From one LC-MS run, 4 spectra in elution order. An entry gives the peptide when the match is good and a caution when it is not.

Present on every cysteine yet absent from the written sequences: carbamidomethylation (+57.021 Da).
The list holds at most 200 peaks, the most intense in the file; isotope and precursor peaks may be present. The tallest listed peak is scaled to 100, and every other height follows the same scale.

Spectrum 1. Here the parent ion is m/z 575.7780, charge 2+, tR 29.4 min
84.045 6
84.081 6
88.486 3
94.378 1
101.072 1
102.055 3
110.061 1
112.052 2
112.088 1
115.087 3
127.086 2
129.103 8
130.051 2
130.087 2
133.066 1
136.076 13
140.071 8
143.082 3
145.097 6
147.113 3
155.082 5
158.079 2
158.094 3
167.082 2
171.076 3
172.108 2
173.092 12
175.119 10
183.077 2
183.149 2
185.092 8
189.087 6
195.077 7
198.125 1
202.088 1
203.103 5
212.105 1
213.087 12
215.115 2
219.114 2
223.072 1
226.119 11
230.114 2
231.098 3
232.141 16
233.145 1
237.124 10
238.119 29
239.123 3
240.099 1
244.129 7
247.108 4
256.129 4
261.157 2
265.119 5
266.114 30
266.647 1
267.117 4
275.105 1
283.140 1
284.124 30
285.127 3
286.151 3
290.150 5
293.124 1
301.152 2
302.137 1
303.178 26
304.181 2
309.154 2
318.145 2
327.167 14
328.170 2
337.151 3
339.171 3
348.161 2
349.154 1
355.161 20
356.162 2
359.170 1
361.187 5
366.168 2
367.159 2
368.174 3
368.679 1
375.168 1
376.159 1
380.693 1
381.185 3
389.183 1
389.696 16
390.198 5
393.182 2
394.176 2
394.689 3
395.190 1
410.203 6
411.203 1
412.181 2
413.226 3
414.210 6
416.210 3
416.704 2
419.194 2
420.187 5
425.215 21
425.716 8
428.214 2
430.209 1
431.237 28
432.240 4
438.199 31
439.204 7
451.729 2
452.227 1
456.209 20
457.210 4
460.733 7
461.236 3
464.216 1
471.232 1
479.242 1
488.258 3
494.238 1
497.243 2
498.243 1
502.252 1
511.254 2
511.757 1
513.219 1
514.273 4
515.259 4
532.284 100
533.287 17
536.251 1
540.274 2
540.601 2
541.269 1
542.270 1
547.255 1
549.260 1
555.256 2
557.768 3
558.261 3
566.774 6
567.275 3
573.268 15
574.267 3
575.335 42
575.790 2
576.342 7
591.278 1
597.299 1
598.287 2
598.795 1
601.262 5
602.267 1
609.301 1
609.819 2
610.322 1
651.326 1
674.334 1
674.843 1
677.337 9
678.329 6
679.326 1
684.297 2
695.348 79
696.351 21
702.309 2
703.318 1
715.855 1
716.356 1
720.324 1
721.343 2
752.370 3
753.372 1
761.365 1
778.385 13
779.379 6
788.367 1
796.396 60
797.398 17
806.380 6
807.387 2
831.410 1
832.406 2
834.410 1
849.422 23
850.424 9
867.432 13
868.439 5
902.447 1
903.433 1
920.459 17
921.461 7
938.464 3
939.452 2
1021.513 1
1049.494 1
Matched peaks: 532.284 y5 | 695.348 y6 | 796.396 y7 | 438.199 b5-H2O | 266.114 b3-H2O | 284.124 b3 | 431.237 y4 | 303.178 y3 | 849.422 y8-H2O | 425.215 y8-H2O^2+ | 696.351 y6 iso1 | 355.161 b4 | 456.209 b5 | 797.398 y7 iso1 | 920.459 y9-H2O | 533.287 y5 iso1 | 232.141 y2 | 389.696 y7-H2O^2+ | 327.167 a4 | 867.432 y8 | 136.076 Imm-Y | 778.385 y7-H2O | 213.087 b2 | 173.092 int(AT) | 226.119 int(T(-18.01)AA) | 237.124 int(TY-CO) | 175.119 y1 | 850.424 y8-H2O iso1 | 677.337 y6-H2O | 425.716 y8-H2O^2+ iso1 | 185.092 a2 | 195.077 b2-H2O | 921.461 y9-H2O iso1 | 439.204 b5-H2O iso1 | 244.129 int(AAT) | 460.733 y9-H2O^2+ | 414.210 y4-NH3 | 145.097 int(AT-CO) | 84.045 Imm-E-H2O | 566.774 p-H2O^2+ | 390.198 y7-H2O^2+ iso1 | 155.082 int(T(-18.01)A) | 265.119 int(TY) | 601.262 b6-H2O | 868.439 y8 iso1 | 515.259 y5-NH3 | 514.273 y5-H2O | 432.240 y4 iso1 | 267.117 b3-H2O iso1 | 247.108 int(TY-H2O) | 457.210 b5 iso1 | 256.129 a3 | 158.094 y1-NH3 | 102.055 a1 | 286.151 y3-NH3 | 115.087 int(AA-CO) | 938.464 y9 | 285.127 b3 iso1 | 567.275 p-H2O^2+ iso1 | 339.171 y6-H2O^2+ | 337.151 b4-H2O | 461.236 y9-H2O^2+ iso1 | 413.226 y4-H2O | 143.082 int(AA) | 215.115 y2-NH3 | 702.309 b7-H2O | 428.214 a5 | 230.114 int(TQ) | 356.162 b4 iso1 | 304.181 y3 iso1 | 127.086 int(T(-18.01)A-CO) | 301.152 int(TQA) | 511.254 y10^2+ | 366.168 int(TYT) | 328.170 a4 iso1 | 112.088 Imm-R-NH3 | 502.252 y10-H2O^2+ | 101.072 Imm-Q | 511.757 y10^2+ iso1 | 464.216 int(YTQA) | 233.145 y2 iso1 | 1021.513 y10 | 602.267 b6-H2O iso1 | 703.318 b7-H2O iso1 | 720.324 b7 | 212.105 int(TQ-H2O) | 283.140 int(TQA-H2O) | 266.647 y5^2+
Best hit: ET(-18.01)AATYTQAGR 0.50 / E(-18.01)TAATYTQAGR 0.25
Measured neutral mass: 1149.541 Da

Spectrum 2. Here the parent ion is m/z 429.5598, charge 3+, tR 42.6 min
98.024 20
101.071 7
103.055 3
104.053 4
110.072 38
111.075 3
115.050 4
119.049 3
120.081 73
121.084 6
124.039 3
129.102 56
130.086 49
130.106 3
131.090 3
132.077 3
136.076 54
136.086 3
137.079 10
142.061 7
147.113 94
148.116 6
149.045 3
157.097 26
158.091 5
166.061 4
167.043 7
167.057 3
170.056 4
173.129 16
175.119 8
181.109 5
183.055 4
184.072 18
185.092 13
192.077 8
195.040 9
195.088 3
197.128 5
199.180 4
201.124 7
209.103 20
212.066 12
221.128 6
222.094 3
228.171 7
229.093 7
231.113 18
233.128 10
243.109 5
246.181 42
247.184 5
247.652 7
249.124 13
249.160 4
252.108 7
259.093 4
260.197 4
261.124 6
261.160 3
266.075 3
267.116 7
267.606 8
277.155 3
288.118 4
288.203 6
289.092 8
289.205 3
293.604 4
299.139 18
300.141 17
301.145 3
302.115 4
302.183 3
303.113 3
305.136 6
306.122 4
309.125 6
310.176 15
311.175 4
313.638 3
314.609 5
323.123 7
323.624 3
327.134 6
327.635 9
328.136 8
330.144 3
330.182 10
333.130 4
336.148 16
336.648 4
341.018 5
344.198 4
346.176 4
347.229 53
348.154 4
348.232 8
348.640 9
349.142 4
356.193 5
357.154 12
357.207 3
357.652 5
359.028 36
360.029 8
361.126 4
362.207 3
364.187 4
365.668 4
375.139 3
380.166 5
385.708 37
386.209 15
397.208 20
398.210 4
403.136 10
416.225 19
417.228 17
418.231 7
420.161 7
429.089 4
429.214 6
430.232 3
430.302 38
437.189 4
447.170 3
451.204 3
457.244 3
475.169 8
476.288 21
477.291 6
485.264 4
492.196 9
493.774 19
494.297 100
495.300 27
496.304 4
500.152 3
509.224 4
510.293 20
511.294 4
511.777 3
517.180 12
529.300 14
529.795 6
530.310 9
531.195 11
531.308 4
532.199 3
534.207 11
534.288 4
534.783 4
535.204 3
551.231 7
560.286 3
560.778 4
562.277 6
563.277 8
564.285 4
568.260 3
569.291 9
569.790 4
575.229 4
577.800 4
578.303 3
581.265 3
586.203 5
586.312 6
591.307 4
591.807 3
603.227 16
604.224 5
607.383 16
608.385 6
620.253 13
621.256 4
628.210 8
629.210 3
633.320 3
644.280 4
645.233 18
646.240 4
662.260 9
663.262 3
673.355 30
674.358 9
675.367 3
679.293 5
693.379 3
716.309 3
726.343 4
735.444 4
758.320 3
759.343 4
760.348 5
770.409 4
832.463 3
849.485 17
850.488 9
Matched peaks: 494.297 y4 | 147.113 y1 | 120.081 Imm-F | 129.102 y1-H2O | 347.229 y3 | 130.086 y1-NH3 | 246.181 y2 | 110.072 Imm-H | 495.300 y4 iso1 | 476.288 y4-H2O | 209.103 int(AH) | 493.774 y8^2+ | 231.113 int(FT-H2O) | 849.485 y7 | 607.383 y5 | 173.129 int(TV-CO) | 249.124 int(FT) | 212.066 b2-NH3 | 534.207 b5-NH3 | 850.488 y7 iso1 | 662.260 b6-NH3 | 267.606 b5-NH3^2+ | 348.232 y3 iso1 | 101.071 Imm-Q | 551.231 b5 | 267.116 b5-H2O^2+ | 229.093 b2 | 252.108 int(HN) | 201.124 int(TV) | 247.652 y4^2+ | 420.161 b4-NH3 | 228.171 y2-H2O | 477.291 y4-H2O iso1 | 586.312 y10^2+ | 148.116 y1 iso1 | 121.084 Imm-F iso1 | 608.385 y5 iso1 | 221.128 int(FT-CO) | 679.293 b6 | 356.193 int(NQL) | 243.109 int(NQ) | 181.109 int(AH-CO) | 247.184 y2 iso1 | 380.166 int(HNQ) | 437.189 b4 | 344.198 int(LFT-H2O) | 485.264 y8-NH3^2+ | 735.444 y6 | 577.800 y10-NH3^2+ | 496.304 y4 iso2 | 261.160 int(LF) | 130.106 y1-H2O iso1 | 451.204 int(AHNQ) | 131.090 y1-NH3 iso1 | 362.207 int(LFT) | 111.075 Imm-H iso1 | 832.463 y7-NH3 | 663.262 b6-NH3 iso1 | 578.303 y10-NH3^2+ iso1
Best hit: NNAHNQLFTVK selected as M+1 0.99
Matched intensity: 46%
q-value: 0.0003
Measured neutral mass: 1285.658 Da (M+1 peak)
Order not shown by the fragments: none

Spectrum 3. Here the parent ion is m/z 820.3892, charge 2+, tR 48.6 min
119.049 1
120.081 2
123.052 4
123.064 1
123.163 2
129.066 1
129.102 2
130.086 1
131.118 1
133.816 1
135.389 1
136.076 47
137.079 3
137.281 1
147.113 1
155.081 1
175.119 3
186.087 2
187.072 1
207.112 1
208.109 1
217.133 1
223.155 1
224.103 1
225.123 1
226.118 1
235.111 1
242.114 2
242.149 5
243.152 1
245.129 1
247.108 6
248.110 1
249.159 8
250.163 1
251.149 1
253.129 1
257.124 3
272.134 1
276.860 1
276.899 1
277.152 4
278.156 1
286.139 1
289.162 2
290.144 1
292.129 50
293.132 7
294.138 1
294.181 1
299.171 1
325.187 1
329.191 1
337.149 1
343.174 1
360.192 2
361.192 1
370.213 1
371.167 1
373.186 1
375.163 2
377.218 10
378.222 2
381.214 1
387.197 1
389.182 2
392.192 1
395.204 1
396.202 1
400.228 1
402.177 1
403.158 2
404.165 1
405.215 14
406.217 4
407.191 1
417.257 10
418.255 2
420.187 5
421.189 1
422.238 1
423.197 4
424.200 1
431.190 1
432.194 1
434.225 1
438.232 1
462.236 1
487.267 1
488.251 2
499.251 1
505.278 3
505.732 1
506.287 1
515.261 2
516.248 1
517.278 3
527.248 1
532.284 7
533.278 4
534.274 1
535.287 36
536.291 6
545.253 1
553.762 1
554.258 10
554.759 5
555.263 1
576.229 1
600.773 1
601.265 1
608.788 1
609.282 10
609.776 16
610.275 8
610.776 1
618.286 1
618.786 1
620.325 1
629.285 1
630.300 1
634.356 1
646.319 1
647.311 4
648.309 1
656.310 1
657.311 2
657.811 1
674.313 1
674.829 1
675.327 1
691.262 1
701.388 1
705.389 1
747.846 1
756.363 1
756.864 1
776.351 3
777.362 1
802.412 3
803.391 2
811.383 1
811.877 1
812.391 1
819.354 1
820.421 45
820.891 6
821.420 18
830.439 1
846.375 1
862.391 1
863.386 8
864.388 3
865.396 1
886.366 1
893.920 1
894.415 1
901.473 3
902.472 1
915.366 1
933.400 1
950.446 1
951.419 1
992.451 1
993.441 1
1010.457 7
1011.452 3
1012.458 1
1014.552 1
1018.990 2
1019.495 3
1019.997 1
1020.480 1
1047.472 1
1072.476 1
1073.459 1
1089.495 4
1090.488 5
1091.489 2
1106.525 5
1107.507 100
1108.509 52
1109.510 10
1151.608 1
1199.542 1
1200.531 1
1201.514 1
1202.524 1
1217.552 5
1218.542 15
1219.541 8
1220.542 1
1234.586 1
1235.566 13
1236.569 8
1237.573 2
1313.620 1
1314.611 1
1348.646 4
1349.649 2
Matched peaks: 1107.507 y9 | 1108.509 y9 iso1 | 292.129 b3 | 136.076 Imm-Y | 609.776 y10-NH3^2+ | 1218.542 y10-NH3 | 405.215 b4 | 1235.566 y10 | 377.218 a4 | 554.258 y9^2+ | 609.282 y10-H2O^2+ | 417.257 y3 | 1109.510 y9 iso2 | 1219.541 y10-NH3 iso1 | 1236.569 y10 iso1 | 249.159 int(YI-CO) | 863.386 y7 | 610.275 y10-NH3^2+ iso1 | 1010.457 y8 | 293.132 b3 iso1 | 532.284 y4 | 1217.552 y10-H2O | 1090.488 b10-H2O | 242.149 int(IQ) | 554.759 y9^2+ iso1 | 423.197 y7-H2O^2+ | 533.278 b5 | 647.311 y5 | 406.217 b4 iso1 | 1089.495 y9-H2O | 1348.646 y11 | 277.152 int(YI) | 137.079 Imm-Y iso1 | 505.278 a5 | 776.351 y6 | 1011.452 y8 iso1 | 864.388 y7 iso1 | 175.119 y1 | 1091.489 b10-H2O iso1 | 378.222 a4 iso1 | 1349.649 y11 iso1 | 515.261 b5-H2O | 1237.573 y10 iso2 | 289.162 y2 | 120.081 Imm-F | 674.829 y11^2+ | 648.309 y5 iso1 | 1220.542 y10-NH3 iso2 | 756.363 y12^2+ | 610.776 y10-NH3^2+ iso2 | 217.133 int(PF-CO) | 250.163 int(YI-CO) iso1 | 811.877 p-NH3^2+ | 505.732 y8^2+ | 245.129 int(PF) | 516.248 b5-NH3 | 675.327 y11^2+ iso1 | 278.156 int(YI) iso1 | 618.286 y10^2+ | 555.263 y9^2+ iso2 | 432.194 y7^2+ | 545.253 y9-H2O^2+ | 272.134 y2-NH3 | 811.383 p-H2O^2+ | 243.152 int(IQ) iso1 | 691.262 int(PFSEN(+0.98)D) | 373.186 int(QPF) | 400.228 y3-NH3 | 756.864 y12^2+ iso1 | 576.229 int(PFSEN(+0.98)) | 1012.458 y8 iso2 | 618.786 y10^2+ iso1 | 226.118 int(QP) | 992.451 y8-H2O | 747.846 y12-NH3^2+ | 294.138 b3 iso2 | 865.396 y7 iso2 | 129.066 b2
Best hit: GAYIQPFSEN(+0.98)DKNR 0.99
Matched intensity: 68%
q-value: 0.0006
Measured neutral mass: 1638.764 Da
Order not shown by the fragments: G1-A2

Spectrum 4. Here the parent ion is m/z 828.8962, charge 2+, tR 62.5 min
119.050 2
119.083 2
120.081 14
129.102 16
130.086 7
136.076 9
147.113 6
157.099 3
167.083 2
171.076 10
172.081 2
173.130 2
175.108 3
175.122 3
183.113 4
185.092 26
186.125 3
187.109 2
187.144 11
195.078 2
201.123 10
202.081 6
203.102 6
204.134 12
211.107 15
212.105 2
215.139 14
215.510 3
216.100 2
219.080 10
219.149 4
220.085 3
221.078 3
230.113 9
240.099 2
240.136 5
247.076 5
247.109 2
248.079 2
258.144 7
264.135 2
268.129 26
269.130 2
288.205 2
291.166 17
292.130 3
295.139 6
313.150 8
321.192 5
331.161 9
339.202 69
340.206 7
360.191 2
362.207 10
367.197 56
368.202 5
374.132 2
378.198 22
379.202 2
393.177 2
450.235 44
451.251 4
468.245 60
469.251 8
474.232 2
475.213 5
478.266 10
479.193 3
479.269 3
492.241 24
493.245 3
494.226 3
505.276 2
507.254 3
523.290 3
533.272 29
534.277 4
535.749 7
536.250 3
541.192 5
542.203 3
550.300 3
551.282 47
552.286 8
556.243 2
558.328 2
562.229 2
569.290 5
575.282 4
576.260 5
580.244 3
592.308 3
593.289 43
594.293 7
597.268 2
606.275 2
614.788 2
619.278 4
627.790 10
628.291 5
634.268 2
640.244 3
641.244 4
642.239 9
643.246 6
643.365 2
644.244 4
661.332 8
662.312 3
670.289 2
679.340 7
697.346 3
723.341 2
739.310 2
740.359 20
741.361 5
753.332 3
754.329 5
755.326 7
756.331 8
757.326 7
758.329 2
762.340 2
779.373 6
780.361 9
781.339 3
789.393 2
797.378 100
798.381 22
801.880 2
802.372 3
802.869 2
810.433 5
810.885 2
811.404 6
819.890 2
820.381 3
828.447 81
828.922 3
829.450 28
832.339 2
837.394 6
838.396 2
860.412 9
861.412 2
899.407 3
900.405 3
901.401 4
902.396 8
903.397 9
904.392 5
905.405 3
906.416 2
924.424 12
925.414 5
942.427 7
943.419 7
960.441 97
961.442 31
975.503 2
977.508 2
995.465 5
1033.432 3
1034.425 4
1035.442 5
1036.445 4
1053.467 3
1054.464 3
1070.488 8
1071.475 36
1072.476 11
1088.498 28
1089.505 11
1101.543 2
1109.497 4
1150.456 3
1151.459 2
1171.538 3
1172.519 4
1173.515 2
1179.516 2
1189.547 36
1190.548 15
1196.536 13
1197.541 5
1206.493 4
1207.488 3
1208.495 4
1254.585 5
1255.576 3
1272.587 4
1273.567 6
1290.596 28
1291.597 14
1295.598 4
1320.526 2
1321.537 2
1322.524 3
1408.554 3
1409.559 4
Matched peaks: 797.378 y8 | 960.441 y9 | 339.202 a4 | 468.245 b5 | 367.197 b4 | 551.282 b6-H2O | 450.235 b5-H2O | 593.289 y6 | 1189.547 y11 | 1071.475 y10-NH3 | 961.442 y9 iso1 | 1290.596 y12 | 1088.498 y10 | 185.092 int(TT-H2O) | 268.129 b3 | 492.241 y5 | 798.381 y8 iso1 | 378.198 y4 | 740.359 y7 | 291.166 y3 | 129.102 y1-H2O | 1190.548 y11 iso1 | 211.107 b2 | 120.081 Imm-F | 1291.597 y12 iso1 | 204.134 y2 | 1072.476 y10-NH3 iso1 | 1089.505 y10 iso1 | 201.123 int(VT) | 230.113 int(TQ) | 136.076 Imm-Y | 860.412 b8 | 331.161 int(TTQ) | 313.150 int(TTQ-H2O) | 1070.488 y10-H2O | 469.251 b5 iso1 | 552.286 b6-H2O iso1 | 535.749 y10-H2O^2+ | 942.427 y9-H2O | 130.086 y1-NH3 | 679.340 b7-H2O | 340.206 a4 iso1 | 594.293 y6 iso1 | 258.144 int(GVT) | 147.113 y1 | 779.373 y8-H2O | 202.081 int(NS) | 1273.567 y12-NH3 | 203.102 int(TT) | 475.213 y5-NH3 | 240.136 a3 | 368.202 b4 iso1 | 569.290 b6 | 576.260 y6-NH3 | 741.361 y7 iso1 | 1172.519 y11-NH3 | 183.113 a2 | 575.282 y6-H2O | 1272.587 y12-H2O | 292.130 int(QY) | 493.245 y5 iso1 | 536.250 y10-H2O^2+ iso1 | 900.405 b9-NH3 | 157.099 int(GV) | 175.108 int(TT-CO) | 494.226 int(TTQY) | 1171.538 y11-H2O | 186.125 y2-H2O | 697.346 b7 | 820.381 p-NH3^2+ | 269.130 b3 iso1 | 393.177 int(TQY) | 819.890 p-H2O^2+ | 360.191 y4-H2O | 861.412 b8 iso1 | 187.109 y2-NH3 | 264.135 int(QY-CO) | 474.232 y5-H2O | 1173.515 y11-NH3 iso1 | 173.130 int(VT-CO) | 379.202 y4 iso1
Best hit: LN(-17.03)GVTTQYGFTNSSGK 0.75
Measured neutral mass: 1655.778 Da

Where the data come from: The biological source of the sample is Segatella baroniae B14. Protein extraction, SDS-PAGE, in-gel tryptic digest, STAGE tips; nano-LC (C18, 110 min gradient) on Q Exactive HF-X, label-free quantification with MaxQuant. The sample: strain: B14; material: cells; medium: M2-B. Cleavage enzyme: trypsin. Fragmented by HCD.